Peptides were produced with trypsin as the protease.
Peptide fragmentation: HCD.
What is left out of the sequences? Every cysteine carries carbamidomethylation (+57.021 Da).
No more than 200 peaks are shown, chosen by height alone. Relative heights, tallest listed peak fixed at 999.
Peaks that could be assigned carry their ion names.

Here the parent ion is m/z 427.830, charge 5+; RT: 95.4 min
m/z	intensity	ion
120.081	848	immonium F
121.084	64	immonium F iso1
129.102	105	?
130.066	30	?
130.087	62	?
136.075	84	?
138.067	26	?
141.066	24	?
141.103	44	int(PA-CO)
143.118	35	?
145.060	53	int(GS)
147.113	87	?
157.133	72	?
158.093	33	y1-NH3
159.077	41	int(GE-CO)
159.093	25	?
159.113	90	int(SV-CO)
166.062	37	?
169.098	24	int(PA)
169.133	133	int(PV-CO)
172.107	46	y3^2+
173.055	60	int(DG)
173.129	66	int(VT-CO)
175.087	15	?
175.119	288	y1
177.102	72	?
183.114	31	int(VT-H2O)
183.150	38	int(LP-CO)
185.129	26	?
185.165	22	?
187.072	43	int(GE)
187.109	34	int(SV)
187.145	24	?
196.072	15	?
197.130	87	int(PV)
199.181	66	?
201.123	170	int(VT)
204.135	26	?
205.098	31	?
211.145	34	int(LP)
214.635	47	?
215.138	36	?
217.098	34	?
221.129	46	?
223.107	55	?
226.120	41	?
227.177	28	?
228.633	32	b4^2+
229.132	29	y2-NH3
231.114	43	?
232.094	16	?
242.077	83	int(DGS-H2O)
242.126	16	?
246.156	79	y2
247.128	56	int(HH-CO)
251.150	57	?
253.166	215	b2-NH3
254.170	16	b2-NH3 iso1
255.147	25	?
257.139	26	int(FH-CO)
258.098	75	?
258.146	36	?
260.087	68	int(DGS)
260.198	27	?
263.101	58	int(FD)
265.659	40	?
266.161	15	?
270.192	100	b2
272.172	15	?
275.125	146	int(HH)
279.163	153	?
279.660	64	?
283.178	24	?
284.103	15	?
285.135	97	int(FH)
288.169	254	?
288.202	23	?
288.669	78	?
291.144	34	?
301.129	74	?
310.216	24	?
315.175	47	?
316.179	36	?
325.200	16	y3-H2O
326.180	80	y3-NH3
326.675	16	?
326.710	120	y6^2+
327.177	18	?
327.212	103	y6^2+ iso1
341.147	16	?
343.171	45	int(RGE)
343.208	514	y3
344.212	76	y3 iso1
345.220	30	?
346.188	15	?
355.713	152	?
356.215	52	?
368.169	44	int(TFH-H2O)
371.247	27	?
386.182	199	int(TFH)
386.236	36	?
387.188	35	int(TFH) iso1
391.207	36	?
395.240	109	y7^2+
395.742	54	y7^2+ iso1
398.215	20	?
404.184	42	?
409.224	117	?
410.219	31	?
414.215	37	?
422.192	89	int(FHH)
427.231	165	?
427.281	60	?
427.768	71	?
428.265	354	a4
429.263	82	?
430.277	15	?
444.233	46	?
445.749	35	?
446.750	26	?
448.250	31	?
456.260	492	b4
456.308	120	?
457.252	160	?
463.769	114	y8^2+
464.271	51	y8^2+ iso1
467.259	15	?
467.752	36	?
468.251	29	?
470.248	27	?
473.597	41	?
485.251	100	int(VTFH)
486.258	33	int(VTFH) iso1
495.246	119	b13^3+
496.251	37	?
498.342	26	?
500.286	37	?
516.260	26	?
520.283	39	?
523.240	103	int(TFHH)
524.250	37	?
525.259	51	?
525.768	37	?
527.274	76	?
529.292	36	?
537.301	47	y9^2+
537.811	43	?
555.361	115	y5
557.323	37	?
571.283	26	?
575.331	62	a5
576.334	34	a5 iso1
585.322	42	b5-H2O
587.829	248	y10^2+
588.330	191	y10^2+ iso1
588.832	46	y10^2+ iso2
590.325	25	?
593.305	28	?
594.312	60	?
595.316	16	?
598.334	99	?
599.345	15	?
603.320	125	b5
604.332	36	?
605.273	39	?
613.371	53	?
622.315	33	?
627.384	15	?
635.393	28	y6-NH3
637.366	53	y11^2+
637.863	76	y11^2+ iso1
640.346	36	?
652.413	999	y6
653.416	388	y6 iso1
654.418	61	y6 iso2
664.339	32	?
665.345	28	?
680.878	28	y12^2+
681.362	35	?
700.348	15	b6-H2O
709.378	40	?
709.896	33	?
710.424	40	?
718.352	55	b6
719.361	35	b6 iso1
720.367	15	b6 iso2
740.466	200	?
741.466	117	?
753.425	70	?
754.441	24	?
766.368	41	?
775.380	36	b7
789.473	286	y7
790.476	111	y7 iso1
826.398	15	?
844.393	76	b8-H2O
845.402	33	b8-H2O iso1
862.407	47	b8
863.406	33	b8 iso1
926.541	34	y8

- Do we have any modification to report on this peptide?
  No.

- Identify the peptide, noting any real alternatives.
  * LRGEFDGSVTFHHPVLPAR: 90%

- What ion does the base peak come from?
  m/z 652.413 = y6; the last 6 residues (PVLPAR), charge 1+.

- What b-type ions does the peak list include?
  b2, b4, b5, b6, b7, b8 and b13.